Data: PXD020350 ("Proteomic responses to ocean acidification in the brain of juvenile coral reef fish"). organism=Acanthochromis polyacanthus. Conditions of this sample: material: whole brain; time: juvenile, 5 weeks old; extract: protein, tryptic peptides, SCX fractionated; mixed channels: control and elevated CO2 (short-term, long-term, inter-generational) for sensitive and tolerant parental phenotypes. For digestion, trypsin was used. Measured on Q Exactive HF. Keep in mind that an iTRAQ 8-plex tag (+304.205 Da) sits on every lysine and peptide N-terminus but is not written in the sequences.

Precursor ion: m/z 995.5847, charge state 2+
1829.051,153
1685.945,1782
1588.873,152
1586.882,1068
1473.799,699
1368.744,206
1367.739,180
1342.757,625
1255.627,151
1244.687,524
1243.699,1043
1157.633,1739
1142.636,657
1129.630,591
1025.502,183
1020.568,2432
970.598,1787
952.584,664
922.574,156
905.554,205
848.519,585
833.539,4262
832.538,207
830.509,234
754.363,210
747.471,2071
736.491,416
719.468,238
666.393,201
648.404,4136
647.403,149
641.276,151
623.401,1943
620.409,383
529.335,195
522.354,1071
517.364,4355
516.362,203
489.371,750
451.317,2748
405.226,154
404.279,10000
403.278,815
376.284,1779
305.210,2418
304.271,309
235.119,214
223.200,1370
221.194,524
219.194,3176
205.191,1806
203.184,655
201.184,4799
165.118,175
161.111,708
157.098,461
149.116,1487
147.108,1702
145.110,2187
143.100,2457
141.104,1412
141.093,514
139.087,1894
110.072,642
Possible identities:
#1 VIMVTGDHPITAK [secure, 99%]
Formula: C75[13C]14H152N22[15N]2O24S
Error: +0.3 ppm
Share of listed intensity explained: 61%
Bond coverage: 11 of 12
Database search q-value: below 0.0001
Measured neutral mass: 1989.155 Da
Residues whose order the peaks leave open: G6-D7
Ions assigned: imm H at 110.072, int. HP at 235.119, tag ion at 305.210, a1 at 376.284, b1 at 404.279, y1 at 451.317, a2 at 489.371, b2 at 517.364, y2 at 522.354, a3 at 620.409, y3 at 623.401, b3 at 648.404, y4 at 736.491, b4 at 747.471, b5-H2O at 830.509, y5 at 833.539, b5 at 848.519, y6-H2O at 952.584, y6 at 970.598, b7 at 1020.568, a8 at 1129.630, y8 at 1142.636, b8 at 1157.633, y9 at 1243.699, y10 at 1342.757, y11 at 1473.799, y12 at 1586.882